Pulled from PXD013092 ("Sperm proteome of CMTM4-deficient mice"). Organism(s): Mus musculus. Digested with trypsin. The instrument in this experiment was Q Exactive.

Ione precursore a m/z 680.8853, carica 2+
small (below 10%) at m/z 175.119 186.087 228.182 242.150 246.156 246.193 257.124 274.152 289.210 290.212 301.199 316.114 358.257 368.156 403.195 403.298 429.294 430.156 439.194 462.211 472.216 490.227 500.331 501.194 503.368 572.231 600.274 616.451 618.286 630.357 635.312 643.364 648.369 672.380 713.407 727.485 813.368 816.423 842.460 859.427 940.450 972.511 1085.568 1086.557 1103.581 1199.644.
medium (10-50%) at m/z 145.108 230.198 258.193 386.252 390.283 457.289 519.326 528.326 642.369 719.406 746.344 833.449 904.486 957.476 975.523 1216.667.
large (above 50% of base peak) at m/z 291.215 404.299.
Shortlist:
#1 (itraq4)-LQAANAEDIK(itraq4) (confidence 0.99)
Modified residues: an iTRAQ 4-plex tag on the N-terminus and an iTRAQ 4-plex tag on K10 | Calculated mass: 1359.7602 Da | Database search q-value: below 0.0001 | Species: Mus musculus | Stretches of unproven order: none
Fragment ions:
y1	291.215
y2	404.299
y3	519.326
y4	648.369
y5	719.406
y6	833.449
y7	904.486
y8	975.523
y9	1103.581
b1	258.193
b2	386.252
b3	457.289
b4	528.326
b5	642.369
b6	713.407
b8	957.476
y4-H2O	630.357
y6-NH3	816.423
y9-H2O	1085.568
y9-NH3	1086.557
b8-NH3	940.450
a1	230.198
a2	358.257
a3	429.294
a4	500.331
parent-NH3++	672.380
AN internal	186.087
AAN internal	257.124
AED internal	316.114
NAED internal	430.156
intact tag	145.108